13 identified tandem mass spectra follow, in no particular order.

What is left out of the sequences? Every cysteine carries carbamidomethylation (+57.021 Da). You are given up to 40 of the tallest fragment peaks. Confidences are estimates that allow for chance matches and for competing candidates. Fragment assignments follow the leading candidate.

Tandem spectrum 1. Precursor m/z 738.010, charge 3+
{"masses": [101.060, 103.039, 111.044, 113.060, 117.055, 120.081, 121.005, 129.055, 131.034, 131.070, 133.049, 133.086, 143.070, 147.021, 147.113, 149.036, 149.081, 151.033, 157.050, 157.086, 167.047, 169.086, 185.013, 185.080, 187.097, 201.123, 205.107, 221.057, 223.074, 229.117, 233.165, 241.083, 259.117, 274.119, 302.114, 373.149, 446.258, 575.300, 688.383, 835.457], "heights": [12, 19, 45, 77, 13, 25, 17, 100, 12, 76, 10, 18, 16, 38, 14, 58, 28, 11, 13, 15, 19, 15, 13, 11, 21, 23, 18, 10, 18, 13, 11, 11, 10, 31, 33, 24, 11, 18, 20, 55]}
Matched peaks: 120.081 = imm. F, 147.113 = y1, 274.119 = a2, 302.114 = b2, 373.149 = b3, 446.258 = y4, 575.300 = y5, 688.383 = y6, 835.457 = y7
Top hit: DWAAGTM[Oxidation]DPESSIFIEDAIK
Reliability: 90%
Modifications: oxidation on M7 | Elemental formula: C97H146N22O35S | Taxon: Homo sapiens | Neutral mass: 2211.008 Da

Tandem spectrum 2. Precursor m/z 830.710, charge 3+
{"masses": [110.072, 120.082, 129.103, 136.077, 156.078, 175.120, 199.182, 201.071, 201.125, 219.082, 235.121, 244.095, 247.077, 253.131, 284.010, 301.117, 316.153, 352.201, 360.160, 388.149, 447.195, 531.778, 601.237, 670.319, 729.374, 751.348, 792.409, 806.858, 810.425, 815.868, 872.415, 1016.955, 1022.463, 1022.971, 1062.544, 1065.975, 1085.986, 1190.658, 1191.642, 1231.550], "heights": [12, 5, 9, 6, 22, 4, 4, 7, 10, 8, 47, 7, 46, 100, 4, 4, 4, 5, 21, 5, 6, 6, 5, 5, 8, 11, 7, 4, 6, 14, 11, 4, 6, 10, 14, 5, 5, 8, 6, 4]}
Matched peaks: 110.072 = imm. H, 120.082 = imm. F, 136.077 = imm. Y, 156.078 = y1, 201.125 = LS internal, 219.082 = a2, 235.121 = y2-H2O, 244.095 = NE internal, 247.077 = b2, 253.131 = y2, 301.117 = GNE internal, 316.153 = DLS internal, 352.201 = y3, 360.160 = b3, 388.149 = SGNE internal, 447.195 = b4, 531.778 = y9++, 601.237 = b6-NH3, 751.348 = y12++, 806.858 = y13-H2O++, 810.425 = y7-H2O, 815.868 = y13++, 872.415 = y14++, 1022.463 = y17++, 1022.971 = y17++ isotope, 1062.544 = y9, 1065.975 = y18++
Top hit: MDLSGNEIEYM[Oxidation]EPHVFETVPH
Reliability: 99%
Modifications: oxidation on M11 | Elemental formula: C109H160N26O37S2 | Taxon: Homo sapiens | Neutral mass: 2489.108 Da

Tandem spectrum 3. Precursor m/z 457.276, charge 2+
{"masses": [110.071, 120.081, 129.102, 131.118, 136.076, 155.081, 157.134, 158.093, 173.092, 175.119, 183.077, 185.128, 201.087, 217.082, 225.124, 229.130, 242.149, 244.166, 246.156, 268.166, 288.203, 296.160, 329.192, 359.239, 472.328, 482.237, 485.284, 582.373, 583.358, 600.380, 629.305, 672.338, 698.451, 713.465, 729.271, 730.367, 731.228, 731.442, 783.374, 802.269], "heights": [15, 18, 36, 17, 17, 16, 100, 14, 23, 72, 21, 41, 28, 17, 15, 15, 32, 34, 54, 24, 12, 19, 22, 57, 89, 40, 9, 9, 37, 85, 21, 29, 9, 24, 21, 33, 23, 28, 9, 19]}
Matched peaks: 157.134 = AI-CO internal, 158.093 = y1-NH3, 173.092 = a2, 175.119 = y1, 183.077 = b2-H2O, 185.128 = AI internal, 201.087 = b2, 229.130 = y2-NH3, 242.149 = IQ internal, 246.156 = y2, 296.160 = b3-H2O, 359.239 = y3, 472.328 = y4, 583.358 = y5-NH3, 600.380 = y5, 713.465 = y6
Top hit: EAIQLIAR
Reliability: 90%
Modifications: none | Elemental formula: C40H72N12O12 | Neutral mass: 912.537 Da

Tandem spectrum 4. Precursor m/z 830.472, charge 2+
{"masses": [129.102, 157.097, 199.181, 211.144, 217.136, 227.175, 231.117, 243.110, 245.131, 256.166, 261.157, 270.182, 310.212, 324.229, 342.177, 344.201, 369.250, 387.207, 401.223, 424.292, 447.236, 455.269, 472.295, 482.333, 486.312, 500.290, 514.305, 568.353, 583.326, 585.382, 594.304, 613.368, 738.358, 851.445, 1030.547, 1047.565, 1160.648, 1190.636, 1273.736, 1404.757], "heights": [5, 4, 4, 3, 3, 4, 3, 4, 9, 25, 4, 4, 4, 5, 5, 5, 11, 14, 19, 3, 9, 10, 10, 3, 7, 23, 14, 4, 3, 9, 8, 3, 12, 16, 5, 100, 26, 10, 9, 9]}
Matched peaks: 129.102 = a2, 157.097 = b2, 199.181 = LL-CO internal, 211.144 = LP internal, 217.136 = ML-CO internal, 227.175 = LL internal, 231.117 = VM internal, 245.131 = ML internal, 256.166 = b3, 261.157 = y2, 270.182 = VLG internal, 310.212 = LPV internal, 324.229 = LLP internal, 344.201 = VML internal, 387.207 = b4, 447.236 = y3, 455.269 = MLLP internal, 472.295 = a5, 500.290 = b5, 594.304 = y4, 738.358 = y6, 851.445 = y7, 1047.565 = y9, 1160.648 = y10, 1273.736 = y11
Top hit: GVVMLLPVLGSFWNK
Reliability: 99%
Modifications: none | Elemental formula: C80H126N18O18S | Taxon: Homo sapiens | Neutral mass: 1658.929 Da

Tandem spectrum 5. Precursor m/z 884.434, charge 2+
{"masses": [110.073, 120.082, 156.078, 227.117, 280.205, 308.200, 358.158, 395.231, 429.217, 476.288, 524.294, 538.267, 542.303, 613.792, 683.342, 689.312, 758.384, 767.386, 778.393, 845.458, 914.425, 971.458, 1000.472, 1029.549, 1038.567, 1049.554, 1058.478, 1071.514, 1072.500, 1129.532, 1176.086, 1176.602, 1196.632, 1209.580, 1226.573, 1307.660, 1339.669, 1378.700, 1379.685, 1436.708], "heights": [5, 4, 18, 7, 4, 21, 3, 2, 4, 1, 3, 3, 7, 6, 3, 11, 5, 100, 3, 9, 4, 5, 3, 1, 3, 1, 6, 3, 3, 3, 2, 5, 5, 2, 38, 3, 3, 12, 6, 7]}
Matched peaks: 110.073 = imm. H, 120.082 = imm. F, 156.078 = y1, 227.117 = y2, 308.200 = PPL internal, 358.158 = y3, 395.231 = SPPL internal, 429.217 = b4, 476.288 = PPLPA internal, 524.294 = b5-H2O, 538.267 = PASGPQ internal, 542.303 = b5, 613.792 = y12++, 689.312 = y6, 758.384 = y15-H2O++, 767.386 = y15++, 914.425 = y8, 971.458 = y9, 1058.478 = y10, 1129.532 = y11, 1176.602 = b12, 1226.573 = y12, 1339.669 = y13, 1436.708 = y14
Top hit: FSPPLPASGPQPSFMAH
Reliability: 99%
Modifications: none | Elemental formula: C82H118N20O22S | Taxon: Homo sapiens | Neutral mass: 1766.853 Da

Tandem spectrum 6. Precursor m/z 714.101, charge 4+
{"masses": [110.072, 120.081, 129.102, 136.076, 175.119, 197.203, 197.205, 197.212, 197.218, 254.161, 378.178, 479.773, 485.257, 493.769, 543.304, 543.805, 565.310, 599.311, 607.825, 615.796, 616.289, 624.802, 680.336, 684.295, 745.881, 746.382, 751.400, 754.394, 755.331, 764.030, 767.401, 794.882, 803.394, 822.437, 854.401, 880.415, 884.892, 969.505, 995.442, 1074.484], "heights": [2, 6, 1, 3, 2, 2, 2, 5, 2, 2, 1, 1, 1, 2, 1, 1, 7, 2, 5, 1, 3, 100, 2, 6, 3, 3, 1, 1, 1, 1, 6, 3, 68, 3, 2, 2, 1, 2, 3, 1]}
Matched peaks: 120.081 = imm. F, 136.076 = imm. Y, 175.119 = y1, 254.161 = PR internal, 378.178 = y3-NH3, 485.257 = b9-NH3++, 493.769 = b9++, 543.304 = b10++, 543.805 = b10++ isotope, 565.310 = y5, 599.311 = b11-NH3++, 607.825 = b11++, 615.796 = y11-H2O++, 616.289 = y11-NH3++, 624.802 = y11++, 680.336 = y6, 684.295 = PRDAED internal, 745.881 = b13++, 746.382 = b13++ isotope, 751.400 = b7-NH3, 794.882 = b14-NH3++, 803.394 = b14++, 822.437 = b8-NH3, 880.415 = y8, 884.892 = y15++, 969.505 = b9-NH3, 995.442 = y9
Top hit: RRGGPPFAFVEFEDPRDAEDAVYGR
Reliability: 90%
Modifications: none | Elemental formula: C127H185N37O39 | Taxon: Homo sapiens | Neutral mass: 2852.375 Da

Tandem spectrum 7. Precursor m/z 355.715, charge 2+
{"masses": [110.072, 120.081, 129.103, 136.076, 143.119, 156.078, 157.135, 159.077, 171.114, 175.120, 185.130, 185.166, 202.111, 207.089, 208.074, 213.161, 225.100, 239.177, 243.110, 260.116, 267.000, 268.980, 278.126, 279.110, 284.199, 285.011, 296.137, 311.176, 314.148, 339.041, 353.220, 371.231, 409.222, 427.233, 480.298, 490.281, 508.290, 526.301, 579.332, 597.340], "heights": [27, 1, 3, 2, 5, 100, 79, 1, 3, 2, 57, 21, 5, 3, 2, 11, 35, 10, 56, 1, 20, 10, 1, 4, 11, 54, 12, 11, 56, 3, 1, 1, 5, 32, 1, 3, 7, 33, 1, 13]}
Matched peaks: 110.072 = imm. H, 143.119 = AV-CO internal, 156.078 = y1, 157.135 = a2, 159.077 = AS internal, 171.114 = AV internal, 185.130 = b2, 185.166 = VI-CO internal, 213.161 = VI internal, 225.100 = y2-H2O, 243.110 = y2, 284.199 = b3, 296.137 = y3-H2O, 314.148 = y3, 371.231 = VIAS internal, 409.222 = y4-H2O, 427.233 = y4, 508.290 = y5-H2O, 526.301 = y5, 579.332 = y6-H2O, 597.340 = y6
Top hit: LAVIASH
Reliability: 99%
Modifications: none | Elemental formula: C32H55N9O9 | Taxon: Homo sapiens | Neutral mass: 709.415 Da

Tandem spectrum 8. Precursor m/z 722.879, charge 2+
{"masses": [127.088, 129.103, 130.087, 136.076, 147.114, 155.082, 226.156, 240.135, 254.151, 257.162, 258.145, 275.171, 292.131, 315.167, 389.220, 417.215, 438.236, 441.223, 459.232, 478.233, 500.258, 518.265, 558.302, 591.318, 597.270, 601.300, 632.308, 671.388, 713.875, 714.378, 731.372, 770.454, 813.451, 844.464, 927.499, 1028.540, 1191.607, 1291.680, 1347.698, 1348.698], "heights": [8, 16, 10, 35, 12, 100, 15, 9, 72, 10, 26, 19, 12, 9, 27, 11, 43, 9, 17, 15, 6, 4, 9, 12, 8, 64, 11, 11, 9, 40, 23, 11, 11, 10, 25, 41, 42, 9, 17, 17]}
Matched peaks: 127.088 = a2, 129.103 = y1-H2O, 130.087 = y1-NH3, 136.076 = imm. Y, 147.114 = y1, 155.082 = b2, 226.156 = a3, 254.151 = b3, 257.162 = y2-H2O, 258.145 = y2-NH3, 275.171 = y2, 292.131 = YQ internal, 315.167 = TNV internal, 389.220 = a4, 417.215 = b4, 438.236 = y3, 478.233 = VYTN internal, 500.258 = b5-H2O, 518.265 = b5, 601.300 = y4, 632.308 = b6, 713.875 = prec-H2O++, 714.378 = y5, 731.372 = b7, 813.451 = y6, 844.464 = b8, 927.499 = y7, 1028.540 = y8, 1191.607 = y9, 1347.698 = y11, 1348.698 = y11 isotope
Top hit: PGVYTNVIYYQK
Reliability: 99%
Modifications: none | Elemental formula: C69H101N15O19 | Taxon: Homo sapiens | Neutral mass: 1443.743 Da

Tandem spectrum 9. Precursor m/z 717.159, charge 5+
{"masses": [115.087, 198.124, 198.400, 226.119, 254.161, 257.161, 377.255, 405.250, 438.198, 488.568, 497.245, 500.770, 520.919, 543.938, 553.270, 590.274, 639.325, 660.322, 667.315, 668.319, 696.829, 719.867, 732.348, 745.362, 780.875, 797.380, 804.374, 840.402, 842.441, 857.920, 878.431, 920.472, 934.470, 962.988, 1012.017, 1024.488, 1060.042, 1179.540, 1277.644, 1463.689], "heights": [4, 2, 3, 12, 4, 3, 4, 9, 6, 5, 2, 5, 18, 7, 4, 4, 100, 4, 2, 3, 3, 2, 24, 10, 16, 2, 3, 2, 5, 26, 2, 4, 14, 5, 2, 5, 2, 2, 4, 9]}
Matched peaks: 198.124 = PQ-CO internal, 226.119 = PQ internal, 254.161 = PR internal, 405.250 = PPPL internal, 438.198 = PQPD internal, 488.568 = b15+++, 497.245 = y13+++, 520.919 = b16+++, 553.270 = b17+++, 639.325 = y11++, 660.322 = PRPGHD internal, 667.315 = b8, 732.348 = b15++, 745.362 = y13++, 780.875 = b16++, 804.374 = b9, 840.402 = y7, 857.920 = y15++, 934.470 = b19++, 962.988 = y17++, 1024.488 = y9, 1060.042 = y19++, 1277.644 = y11, 1463.689 = b15
Top hit: AGGVSGTHHPRPGHDPPPLPQPDPRPSPPRPDVC
Reliability: 90%
Modifications: only the fixed ones | Elemental formula: C155H237N51O46S | Taxon: Homo sapiens | Neutral mass: 3580.759 Da

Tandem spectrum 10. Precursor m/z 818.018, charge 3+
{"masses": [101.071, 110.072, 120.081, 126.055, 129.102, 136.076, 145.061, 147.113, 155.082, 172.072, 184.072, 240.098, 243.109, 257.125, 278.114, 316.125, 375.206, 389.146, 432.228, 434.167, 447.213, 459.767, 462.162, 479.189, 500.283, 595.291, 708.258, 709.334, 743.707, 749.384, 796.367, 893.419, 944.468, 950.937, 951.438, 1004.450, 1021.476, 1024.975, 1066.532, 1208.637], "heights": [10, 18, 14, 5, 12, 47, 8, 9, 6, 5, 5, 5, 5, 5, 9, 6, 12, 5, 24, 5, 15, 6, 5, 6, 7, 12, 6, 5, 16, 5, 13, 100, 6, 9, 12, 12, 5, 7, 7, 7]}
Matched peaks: 101.071 = imm. Q, 120.081 = imm. F, 129.102 = y1-H2O, 136.076 = imm. Y, 145.061 = b2, 147.113 = y1, 155.082 = GP internal, 172.072 = GN internal, 184.072 = b3-H2O, 243.109 = NQ internal, 257.125 = QQ internal, 278.114 = NY internal, 316.125 = b4, 375.206 = y3, 432.228 = y4, 434.167 = NDFG internal, 447.213 = y8++, 462.162 = b5-NH3, 479.189 = b5, 595.291 = y5, 708.258 = b7, 709.334 = y6, 796.367 = y7, 893.419 = y8, 1004.450 = y9-NH3, 1021.476 = y9
Top hit: GSGNYNDFGNYNQQPSNYGPMK
Reliability: 99%
Modifications: none | Elemental formula: C105H146N30O37S | Taxon: Homo sapiens | Neutral mass: 2451.032 Da

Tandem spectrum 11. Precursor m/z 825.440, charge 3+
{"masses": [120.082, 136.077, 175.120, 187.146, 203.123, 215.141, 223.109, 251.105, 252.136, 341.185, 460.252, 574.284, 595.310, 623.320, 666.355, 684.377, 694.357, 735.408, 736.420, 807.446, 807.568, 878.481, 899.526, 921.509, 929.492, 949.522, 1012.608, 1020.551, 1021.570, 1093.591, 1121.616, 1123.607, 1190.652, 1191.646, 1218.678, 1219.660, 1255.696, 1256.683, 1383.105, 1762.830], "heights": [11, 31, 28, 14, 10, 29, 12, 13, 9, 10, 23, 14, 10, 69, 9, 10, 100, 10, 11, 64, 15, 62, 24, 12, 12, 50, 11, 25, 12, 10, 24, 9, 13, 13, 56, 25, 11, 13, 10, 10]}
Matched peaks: 136.077 = imm. Y, 175.120 = y1, 623.320 = y4, 694.357 = y5, 807.446 = y6, 878.481 = y7, 949.522 = y8, 1020.551 = y9
Top hit: VILDSPEARLAECAAALAERYR
Reliability: 90%
Modifications: only the fixed ones | Elemental formula: C106H176N32O34S | Neutral mass: 2473.298 Da

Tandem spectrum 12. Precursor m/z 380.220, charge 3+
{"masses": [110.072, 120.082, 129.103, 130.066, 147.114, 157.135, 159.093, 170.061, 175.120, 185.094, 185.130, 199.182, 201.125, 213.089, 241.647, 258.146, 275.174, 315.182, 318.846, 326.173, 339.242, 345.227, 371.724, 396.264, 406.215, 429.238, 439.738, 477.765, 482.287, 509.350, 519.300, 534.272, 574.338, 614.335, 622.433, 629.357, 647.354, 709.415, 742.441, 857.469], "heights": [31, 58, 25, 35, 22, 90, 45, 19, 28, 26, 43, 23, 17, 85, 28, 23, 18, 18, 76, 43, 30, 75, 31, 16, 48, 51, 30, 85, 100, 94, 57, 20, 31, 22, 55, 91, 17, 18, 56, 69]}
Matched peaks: 110.072 = imm. H, 120.082 = imm. F, 157.135 = a2, 175.120 = y1, 185.094 = PD-CO internal, 185.130 = b2, 213.089 = PD internal, 241.647 = y4++, 315.182 = y5++, 318.846 = y8+++, 326.173 = PDL internal, 345.227 = y3, 371.724 = y6++, 429.238 = y7++, 477.765 = y8++, 482.287 = y4, 629.357 = y5, 742.441 = y6, 857.469 = y7
Top hit: LAPDLFHGLR
Reliability: 99%
Modifications: none | Elemental formula: C53H83N15O13 | Taxon: Homo sapiens | Neutral mass: 1137.638 Da

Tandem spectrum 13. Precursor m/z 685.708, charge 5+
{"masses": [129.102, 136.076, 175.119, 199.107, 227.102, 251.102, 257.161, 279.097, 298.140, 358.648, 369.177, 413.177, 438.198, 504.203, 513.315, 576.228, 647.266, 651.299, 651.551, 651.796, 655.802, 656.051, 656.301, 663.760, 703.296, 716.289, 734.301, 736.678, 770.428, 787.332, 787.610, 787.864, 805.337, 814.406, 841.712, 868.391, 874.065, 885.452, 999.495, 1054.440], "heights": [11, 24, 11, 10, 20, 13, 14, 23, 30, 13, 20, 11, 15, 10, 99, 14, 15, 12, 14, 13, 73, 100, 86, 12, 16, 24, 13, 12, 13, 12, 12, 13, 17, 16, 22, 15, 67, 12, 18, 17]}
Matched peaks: 136.076 = imm. Y, 175.119 = y1, 199.107 = PE-CO internal, 227.102 = PE internal, 251.102 = a2, 257.161 = y5++, 279.097 = b2, 298.140 = PEA internal, 369.177 = PEAA internal, 413.177 = PGSGN internal, 513.315 = y5, 576.228 = b5, 647.266 = b6, 716.289 = b7-H2O, 734.301 = b7, 736.678 = y21+++, 787.332 = b8-H2O, 805.337 = b8, 814.406 = y8, 841.712 = y25+++, 874.065 = y26+++, 885.452 = y9, 999.495 = y10
Top hit: YDPEAASAPGSGNPCHEASAAQKENAGEDPGLAR
Reliability: 90%
Modifications: only the fixed ones | Elemental formula: C140H214N44O55S | Taxon: Homo sapiens | Neutral mass: 3423.504 Da

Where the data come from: Sample organism: Homo sapiens. The peptide ions were fragmented by HCD.